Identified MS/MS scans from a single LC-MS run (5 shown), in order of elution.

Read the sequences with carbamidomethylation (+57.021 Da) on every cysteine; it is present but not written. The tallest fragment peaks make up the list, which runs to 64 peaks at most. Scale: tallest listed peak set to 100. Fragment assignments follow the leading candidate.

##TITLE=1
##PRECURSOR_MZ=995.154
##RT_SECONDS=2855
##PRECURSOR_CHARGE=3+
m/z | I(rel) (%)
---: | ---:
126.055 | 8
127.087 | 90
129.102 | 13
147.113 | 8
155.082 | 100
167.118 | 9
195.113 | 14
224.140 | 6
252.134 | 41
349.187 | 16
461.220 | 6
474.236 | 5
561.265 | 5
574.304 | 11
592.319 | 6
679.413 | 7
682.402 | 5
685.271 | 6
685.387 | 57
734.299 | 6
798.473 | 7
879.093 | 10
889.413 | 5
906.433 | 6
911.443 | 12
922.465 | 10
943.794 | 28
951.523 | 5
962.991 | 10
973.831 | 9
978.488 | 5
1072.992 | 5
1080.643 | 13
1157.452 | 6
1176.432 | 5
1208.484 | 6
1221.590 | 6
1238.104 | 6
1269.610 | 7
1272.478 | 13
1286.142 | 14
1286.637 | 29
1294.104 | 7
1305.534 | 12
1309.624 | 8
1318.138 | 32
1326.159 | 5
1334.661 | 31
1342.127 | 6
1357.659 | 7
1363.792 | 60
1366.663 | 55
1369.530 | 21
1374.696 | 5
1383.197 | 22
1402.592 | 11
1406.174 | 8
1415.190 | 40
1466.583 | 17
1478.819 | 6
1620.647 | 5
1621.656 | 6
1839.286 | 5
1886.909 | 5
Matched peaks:
- 147.113: y1 +K
- 685.387: y6
- 798.473: y7 +I
- 1080.643: y10 +GPK
- 1363.792: y13 +PSV
- 682.402: y13 2+
- 1478.819: y14 +D
- 1269.610: y23 2+
- 1318.138: y24 2+ +P
- 1366.663: y25 2+ +P
- 911.443: y25 3+
- 1415.190: y26 2+ +P
- 943.794: y26 3+
- 155.082: b2 +GP
- 252.134: b3 +P
- 349.187: b4 +P
- 1620.647: b15
- 129.102: y1-H2O
- 1286.142: y24-CH4SO 2+
- 1309.624: y24-NH3 2+
- 1334.661: y25-CH4SO 2+
- 1357.659: y25-H2O 2+
- 1383.197: y26-CH4SO 2+
- 1406.174: y26-H2O 2+
- 127.087: a2
- 224.140: a3
- 167.118: int(PP-CO)
- 195.113: int(PP)
- 561.265: int(PPPPGD)
- 1286.637: y24-CH4SO 2+ M+1
- 1621.656: b15 M+1
Top hit: GPPPPPGDENREM[Oxidation]DDPSVGPKIPQALEK
Chance of being right: 90%
Not ruled out: none
Share of listed intensity explained: 75%; Protein: Splicing factor 3B subunit 2 (SF3B2, Q13435); Organism: Homo sapiens; Order taken from the database: G1-P2, P6-D14, P16-V18, G19-K21, P23-E27

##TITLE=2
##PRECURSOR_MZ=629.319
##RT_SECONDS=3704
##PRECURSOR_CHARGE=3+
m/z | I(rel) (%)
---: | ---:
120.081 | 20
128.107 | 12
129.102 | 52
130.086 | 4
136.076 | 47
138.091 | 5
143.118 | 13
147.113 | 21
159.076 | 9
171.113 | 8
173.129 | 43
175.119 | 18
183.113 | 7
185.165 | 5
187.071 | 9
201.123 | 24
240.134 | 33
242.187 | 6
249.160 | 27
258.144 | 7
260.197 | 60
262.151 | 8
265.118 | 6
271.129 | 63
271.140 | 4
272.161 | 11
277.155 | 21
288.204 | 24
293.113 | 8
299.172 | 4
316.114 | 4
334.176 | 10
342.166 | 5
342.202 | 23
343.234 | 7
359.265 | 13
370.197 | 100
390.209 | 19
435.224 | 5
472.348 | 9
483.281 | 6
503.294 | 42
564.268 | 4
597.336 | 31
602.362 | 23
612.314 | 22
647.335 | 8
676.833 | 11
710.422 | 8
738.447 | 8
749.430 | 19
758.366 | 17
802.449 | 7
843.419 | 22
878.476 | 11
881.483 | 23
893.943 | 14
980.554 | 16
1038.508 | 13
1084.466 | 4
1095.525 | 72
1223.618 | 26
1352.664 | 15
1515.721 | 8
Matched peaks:
- 175.119: y1 +R
- 262.151: y2 +S
- 390.209: y3 +Q
- 503.294: y4 +L
- 602.362: y5 +V
- 749.430: y6 +F
- 878.476: y7 +E
- 1038.508: y8 +C
- 1095.525: y9 +G
- 1223.618: y10 +K
- 612.314: y10 2+
- 1352.664: y11 +E
- 676.833: y11 2+
- 1515.721: y12 +Y
- 758.366: y12 2+
- 843.419: y14 2+ +GL
- 893.943: y15 2+ +T
- 201.123: b2 +VT
- 258.144: b3 +G
- 183.113: b2-H2O
- 240.134: b3-H2O
- 173.129: a2
- 143.118: int(GL-CO)
- 159.076: int(TG)
- 171.113: int(GL)
- 249.160: int(LY-CO)
- 265.118: int(YE-CO)
- 272.161: int(TGL)
- 277.155: int(LY)
- 293.113: int(YE)
- 334.176: int(GLY)
- 435.224: int(TGLY)
- 120.081: imm(F)
- 136.076: imm(Y)
Top hit: VTGLYEKGCEFVLQSR
Chance of being right: 99%
Not ruled out: none
Share of listed intensity explained: 55%; Protein: Calcium-activated chloride channel regulator 1 (CLCA1, A8K7I4); Organism: Homo sapiens; Order taken from the database: none

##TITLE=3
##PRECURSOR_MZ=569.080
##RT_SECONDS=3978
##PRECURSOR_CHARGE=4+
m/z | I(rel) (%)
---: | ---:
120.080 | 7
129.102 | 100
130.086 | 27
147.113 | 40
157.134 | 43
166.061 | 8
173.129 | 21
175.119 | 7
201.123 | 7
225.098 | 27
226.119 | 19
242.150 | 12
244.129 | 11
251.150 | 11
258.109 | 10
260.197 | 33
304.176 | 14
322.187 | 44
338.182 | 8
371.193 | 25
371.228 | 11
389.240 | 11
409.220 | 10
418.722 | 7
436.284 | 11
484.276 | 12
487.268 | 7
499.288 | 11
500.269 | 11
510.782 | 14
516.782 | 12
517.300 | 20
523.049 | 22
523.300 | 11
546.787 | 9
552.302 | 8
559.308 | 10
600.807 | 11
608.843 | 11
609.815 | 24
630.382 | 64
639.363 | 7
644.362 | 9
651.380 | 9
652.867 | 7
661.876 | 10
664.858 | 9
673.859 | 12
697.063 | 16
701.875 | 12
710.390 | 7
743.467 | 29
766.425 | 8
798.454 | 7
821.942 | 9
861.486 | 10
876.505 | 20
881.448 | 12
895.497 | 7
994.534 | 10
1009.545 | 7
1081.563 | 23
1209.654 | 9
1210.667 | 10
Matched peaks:
- 147.113: y1 +K
- 260.197: y2 +L
- 389.240: y3 +E
- 517.300: y4 +Q
- 630.382: y5 +L
- 743.467: y6 +I
- 436.284: y7 2+ +K
- 798.454: y14 2+
- 876.505: y16 2+ +GV
- 651.380: y18 3+ +SL
- 697.063: y19 3+ +H
- 523.049: y19 4+
- 322.187: b3 +ALH
- 409.220: b4 +S
- 510.782: b10 2+
- 559.308: b11 2+ +P
- 608.843: b12 2+ +V
- 644.362: b13 2+ +A
- 701.875: b14 2+ +D
- 129.102: y1-H2O
- 130.086: y1-NH3
- 371.228: y3-H2O
- 499.288: y4-H2O
- 500.269: y4-NH3
- 304.176: b3-H2O
- 157.134: a2
- 173.129: int(SL-CO)
- 201.123: int(SL)
- 225.098: int(HS)
- 242.150: int(LQ)
- 244.129: int(DK)
- 251.150: int(LH)
- 258.109: int(QE)
- 338.182: int(LHS)
- 371.193: int(LQE)
- 484.276: int(ILQE)
- 523.300: y19 4+ M+1
Top hit: ALHSLGVGREPVADKILQELK
Chance of being right: 99%
Not ruled out: none
Share of listed intensity explained: 73%; Protein: Cytochrome P450 2W1 (CYP2W1, Q8TAV3); Organism: Homo sapiens; Order taken from the database: A1-L2, G6-V7, G8-E10

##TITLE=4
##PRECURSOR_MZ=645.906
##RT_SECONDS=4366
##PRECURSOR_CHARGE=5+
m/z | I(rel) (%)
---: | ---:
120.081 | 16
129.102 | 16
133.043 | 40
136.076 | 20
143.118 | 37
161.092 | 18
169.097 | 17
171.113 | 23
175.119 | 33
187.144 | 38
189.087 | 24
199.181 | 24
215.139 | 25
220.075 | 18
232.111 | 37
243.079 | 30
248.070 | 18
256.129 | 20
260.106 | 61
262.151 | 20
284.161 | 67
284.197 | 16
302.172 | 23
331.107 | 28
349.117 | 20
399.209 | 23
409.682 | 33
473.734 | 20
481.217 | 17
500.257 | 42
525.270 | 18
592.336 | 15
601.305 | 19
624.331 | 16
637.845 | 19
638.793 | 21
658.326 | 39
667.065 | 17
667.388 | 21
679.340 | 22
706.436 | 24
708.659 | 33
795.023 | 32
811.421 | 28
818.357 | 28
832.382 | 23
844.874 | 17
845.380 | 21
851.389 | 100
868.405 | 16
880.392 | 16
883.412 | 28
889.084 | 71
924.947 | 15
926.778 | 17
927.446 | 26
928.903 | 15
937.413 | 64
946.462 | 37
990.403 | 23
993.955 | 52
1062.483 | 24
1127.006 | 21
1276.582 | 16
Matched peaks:
- 175.119: y1 +R
- 262.151: y2 +S
- 399.209: y3 +H
- 500.257: y4 +T
- 601.305: y5 +T
- 658.326: y6 +G
- 818.357: y7 +C
- 409.682: y7 2+
- 990.403: y9 +GD
- 844.874: y16 2+
- 880.392: y17 2+ +A
- 937.413: y18 2+ +N
- 993.955: y19 2+ +L
- 1062.483: y20 2+ +H
- 708.659: y20 3+
- 1127.006: y21 2+ +E
- 832.382: y23 3+ +LE
- 1276.582: y24 2+ +G
- 851.389: y24 3+
- 889.084: y25 3+ +L
- 926.778: y26 3+ +L
- 260.106: b2 +VC
- 928.903: y18-NH3 2+
- 232.111: a2
- 143.118: int(LG-CO)
- 161.092: int(ST-CO)
- 171.113: int(LG)
- 187.144: int(TL-CO)
- 189.087: int(ST)
- 215.139: int(TL)
- 220.075: int(CS-CO)
- 248.070: int(CS)
- 284.161: int(STL-H2O)
- 284.197: int(LLG)
- 302.172: int(STL)
- 331.107: int(CST-H2O)
- 349.117: int(CST)
- 133.043: imm(C(cam))
- 845.380: y16 2+ M+1
Top hit: VCSTLLGLEEHLNALDRAAGDGDCGTTHSR
Chance of being right: 99%
Not ruled out: none
Share of listed intensity explained: 70%; Protein: Triokinase/FMN cyclase (TKFC, Q3LXA3); Organism: Homo sapiens; Order taken from the database: V1-C2, S3-T4, L8-E9, L15-D21, G22-D23

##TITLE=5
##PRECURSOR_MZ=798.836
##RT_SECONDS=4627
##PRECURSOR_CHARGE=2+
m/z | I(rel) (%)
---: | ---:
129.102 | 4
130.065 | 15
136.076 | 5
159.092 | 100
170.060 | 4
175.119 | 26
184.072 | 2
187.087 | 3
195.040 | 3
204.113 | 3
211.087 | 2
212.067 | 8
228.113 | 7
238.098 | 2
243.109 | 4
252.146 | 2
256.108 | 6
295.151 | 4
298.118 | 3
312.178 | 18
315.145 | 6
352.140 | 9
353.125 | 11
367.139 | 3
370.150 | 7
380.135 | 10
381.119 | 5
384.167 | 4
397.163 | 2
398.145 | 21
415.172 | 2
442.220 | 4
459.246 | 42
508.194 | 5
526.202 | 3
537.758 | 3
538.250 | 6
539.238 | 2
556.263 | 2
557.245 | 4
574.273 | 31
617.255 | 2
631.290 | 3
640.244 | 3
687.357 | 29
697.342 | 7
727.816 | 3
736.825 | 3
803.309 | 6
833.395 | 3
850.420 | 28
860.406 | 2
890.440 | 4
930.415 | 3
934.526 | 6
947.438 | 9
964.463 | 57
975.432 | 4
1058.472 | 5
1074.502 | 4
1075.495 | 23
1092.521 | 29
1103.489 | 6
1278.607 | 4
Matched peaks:
- 175.119: y1 +R
- 312.178: y2 +H
- 459.246: y3 +F
- 574.273: y4 +D
- 687.357: y5 +L
- 850.420: y6 +Y
- 964.463: y7 +N
- 1092.521: y8 +Q
- 1278.607: y9 +W
- 295.151: y2-NH3
- 442.220: y3-NH3
- 556.263: y4-H2O
- 557.245: y4-NH3
- 833.395: y6-NH3
- 947.438: y7-NH3
- 1074.502: y8-H2O
- 1075.495: y8-NH3
- 537.758: y8-H2O 2+
- 538.250: y8-NH3 2+
- 631.290: y9-NH3 2+
- 243.109: int(QN)
- 315.145: int(WQ)
- 136.076: imm(Y)
- 159.092: imm(W)
Top hit: [Carbamyl]-N[Deamidated]CWQNYLDFHR
Chance of being right: 99%
Not ruled out: none
Share of listed intensity explained: 69%; Protein: Cytochrome c oxidase subunit 6B1 (COX6B1, P14854); Organism: Homo sapiens; Order taken from the database: N1-C2

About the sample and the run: Organism(s): Homo sapiens. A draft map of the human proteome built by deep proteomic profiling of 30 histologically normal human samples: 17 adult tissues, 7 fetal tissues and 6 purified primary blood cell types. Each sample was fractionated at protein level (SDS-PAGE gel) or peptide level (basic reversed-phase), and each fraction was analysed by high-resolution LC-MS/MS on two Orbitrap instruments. The sample: clinical group: histologically normal; time: fetal; material: gut; extract: basic reversed-phase peptide fractionation; method: basic reversed-phase fractionation, LTQ Orbitrap Elite; fraction: 16. Proteins were subjected to digestion with trypsin. For these spectra the fragmentation method was HCD.